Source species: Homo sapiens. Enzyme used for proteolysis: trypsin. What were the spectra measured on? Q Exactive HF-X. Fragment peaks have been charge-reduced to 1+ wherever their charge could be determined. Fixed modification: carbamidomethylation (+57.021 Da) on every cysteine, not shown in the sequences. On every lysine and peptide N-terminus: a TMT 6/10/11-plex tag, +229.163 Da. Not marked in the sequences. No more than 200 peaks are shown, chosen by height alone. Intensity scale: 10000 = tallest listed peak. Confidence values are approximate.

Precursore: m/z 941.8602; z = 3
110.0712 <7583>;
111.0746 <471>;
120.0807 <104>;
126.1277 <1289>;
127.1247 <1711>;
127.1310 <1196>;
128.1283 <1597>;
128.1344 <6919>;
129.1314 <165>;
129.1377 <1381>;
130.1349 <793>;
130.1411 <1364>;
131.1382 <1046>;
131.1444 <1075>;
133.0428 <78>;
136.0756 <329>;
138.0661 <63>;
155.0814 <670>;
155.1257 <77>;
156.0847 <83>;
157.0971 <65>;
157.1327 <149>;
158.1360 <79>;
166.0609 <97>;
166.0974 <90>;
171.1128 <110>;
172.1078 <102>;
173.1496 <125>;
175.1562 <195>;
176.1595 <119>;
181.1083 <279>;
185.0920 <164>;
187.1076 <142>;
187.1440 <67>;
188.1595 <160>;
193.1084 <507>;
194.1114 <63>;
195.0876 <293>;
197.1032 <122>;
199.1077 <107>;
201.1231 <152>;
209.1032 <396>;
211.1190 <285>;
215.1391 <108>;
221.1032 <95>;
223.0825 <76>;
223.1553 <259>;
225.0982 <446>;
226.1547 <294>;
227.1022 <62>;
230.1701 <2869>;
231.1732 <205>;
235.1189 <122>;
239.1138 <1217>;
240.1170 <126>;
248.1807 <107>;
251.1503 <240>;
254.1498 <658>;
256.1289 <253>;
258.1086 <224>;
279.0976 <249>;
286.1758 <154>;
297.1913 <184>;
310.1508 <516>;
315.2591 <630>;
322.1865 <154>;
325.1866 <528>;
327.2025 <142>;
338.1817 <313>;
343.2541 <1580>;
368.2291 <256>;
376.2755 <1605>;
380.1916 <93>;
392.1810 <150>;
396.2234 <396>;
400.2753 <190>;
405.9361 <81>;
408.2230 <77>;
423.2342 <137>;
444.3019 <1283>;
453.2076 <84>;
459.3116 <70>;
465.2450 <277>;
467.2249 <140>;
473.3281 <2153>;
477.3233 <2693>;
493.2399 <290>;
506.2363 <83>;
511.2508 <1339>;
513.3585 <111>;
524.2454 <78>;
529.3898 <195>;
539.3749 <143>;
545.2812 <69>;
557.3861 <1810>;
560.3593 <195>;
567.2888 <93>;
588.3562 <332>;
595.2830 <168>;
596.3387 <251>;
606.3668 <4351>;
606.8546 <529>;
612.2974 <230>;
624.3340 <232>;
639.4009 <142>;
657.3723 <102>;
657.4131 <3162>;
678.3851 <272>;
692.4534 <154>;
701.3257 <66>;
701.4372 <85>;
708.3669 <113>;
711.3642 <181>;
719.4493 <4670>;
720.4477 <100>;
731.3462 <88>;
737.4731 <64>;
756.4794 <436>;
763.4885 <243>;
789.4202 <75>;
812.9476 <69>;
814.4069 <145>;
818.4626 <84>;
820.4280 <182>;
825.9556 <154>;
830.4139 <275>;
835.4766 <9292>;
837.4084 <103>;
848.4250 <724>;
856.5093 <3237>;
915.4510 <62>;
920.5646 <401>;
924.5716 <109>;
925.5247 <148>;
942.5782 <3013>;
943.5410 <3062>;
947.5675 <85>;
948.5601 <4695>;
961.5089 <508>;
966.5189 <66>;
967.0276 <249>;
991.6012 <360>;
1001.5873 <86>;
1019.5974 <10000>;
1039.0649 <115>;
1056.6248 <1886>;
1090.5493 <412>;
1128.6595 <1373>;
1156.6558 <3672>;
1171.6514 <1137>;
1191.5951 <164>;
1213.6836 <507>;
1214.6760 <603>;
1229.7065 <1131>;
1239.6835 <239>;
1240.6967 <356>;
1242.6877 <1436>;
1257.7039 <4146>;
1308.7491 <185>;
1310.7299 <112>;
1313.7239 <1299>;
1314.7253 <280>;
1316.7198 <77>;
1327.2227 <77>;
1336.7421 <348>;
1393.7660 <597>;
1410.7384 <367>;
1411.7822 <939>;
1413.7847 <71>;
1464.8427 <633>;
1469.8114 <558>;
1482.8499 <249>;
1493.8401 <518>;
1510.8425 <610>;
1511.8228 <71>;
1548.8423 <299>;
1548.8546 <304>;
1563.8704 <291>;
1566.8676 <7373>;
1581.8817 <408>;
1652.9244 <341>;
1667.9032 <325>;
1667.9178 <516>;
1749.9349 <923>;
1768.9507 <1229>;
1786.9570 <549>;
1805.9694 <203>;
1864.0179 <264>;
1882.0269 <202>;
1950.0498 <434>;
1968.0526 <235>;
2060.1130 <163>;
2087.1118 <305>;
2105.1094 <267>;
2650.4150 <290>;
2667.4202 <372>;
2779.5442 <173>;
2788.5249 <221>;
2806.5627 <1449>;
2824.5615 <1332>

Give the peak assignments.
- y1 +K, 376.2755
- y2 +T, 477.3233
- y3 +E, 606.3668
- y4 +I, 719.4493
- y5 +H, 856.5093
- y6 +S, 943.5410
- y7 +L, 1056.6248
- y8 +D, 1171.6514
- y9 +A, 1242.6877
- y10 +A, 1313.7239
- y10++, 657.3723
- y12 +GV, 1469.8114
- y13 +P, 1566.8676
- y14 +T, 1667.9178
- b1 +L, 343.2541
- b2 +T, 444.3019
- b3 +L, 557.3861
- b5 +YD, 835.4766
- b6 +I, 948.5601
- b7 +A, 1019.5974
- b8 +H, 1156.6558
- b9 +T, 1257.7039
- b11 +PG, 1411.7822
- b12 +V, 1510.8425
- b13 +A, 1581.8817
- b14 +A, 1652.9244
- b17 +DLS, 1968.0526
- b18 +H, 2105.1094
- y2-H2O, 459.3116
- y3-H2O, 588.3562
- y4-H2O, 701.4372
- y6-H2O, 925.5247
- y13-H2O, 1548.8546
- y14-NH3++, 825.9556
- y15-H2O, 1786.9570
- b3-H2O, 539.3749
- b7-H2O, 1001.5873
- b9-H2O, 1239.6835
- b10-H2O, 1336.7421
- b11-H2O, 1393.7660
- b13-H2O, 1563.8704
- b15-H2O, 1749.9349
- b17-H2O, 1950.0498
- b18-H2O, 2087.1118
- a1, 315.2591
- a3, 529.3898
- a6, 920.5646
- a7, 991.6012
- a8, 1128.6595
- a9, 1229.7065
- a12, 1482.8499
- internal PG, 155.0814
- internal GV, 157.0971
- internal VA, 171.1128
- internal AH-CO, 181.1083
- internal TL-CO, 187.1440
- internal SH-CO, 197.1032
- internal TP, 199.1077
- internal LS, 201.1231
- internal AH, 209.1032
- internal HT-CO, 211.1190
- internal TL, 215.1391
- internal HT-H2O, 221.1032
- internal HI-CO, 223.1553
- internal SH, 225.0982
- internal HT, 239.1138
- internal HI, 251.1503
- internal PGV, 254.1498
- internal TPG, 256.1289
- internal AAD, 258.1086
- internal YD, 279.0976
- internal AHT, 310.1508
- internal IAH, 322.1865
- internal PGVA, 325.1866
- internal LSH, 338.1817
- internal HIE, 380.1916
- internal LYD, 392.1810
- internal PGVAA, 396.2234
- internal IAHT, 423.2342
- internal DLSH, 453.2076
- internal SHIE, 467.2249
- internal PGVAAD, 511.2508
- immonium H, 110.0712
- immonium Y, 136.0756
- intact tag, 230.1701
- reporter, 126.1277
- reporter, 127.1247
- reporter, 127.1310
- reporter, 128.1283
- reporter, 128.1344
- reporter, 129.1314
- reporter, 129.1377
- reporter, 130.1349
- reporter, 130.1411
- reporter, 131.1382
- reporter, 131.1444
- immonium H isotope, 111.0746
- internal PG isotope, 156.0847
- intact tag isotope, 231.1732
- internal HT isotope, 240.1170
- y4 isotope, 720.4477
- b9-H2O isotope, 1240.6967
- y10 isotope, 1314.7253

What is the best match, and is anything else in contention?
LTLYDIAHTPGVAADLSHIETK
Probability: 99%
Also possible: n/a

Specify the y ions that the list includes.
y1, y2, y3, y4, y5, y6, y7, y8, y9, y10, y12, y13 and y14.

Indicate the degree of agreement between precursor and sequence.
The theoretical value, m/z 941.8601, yields a relative error of +0.1 ppm.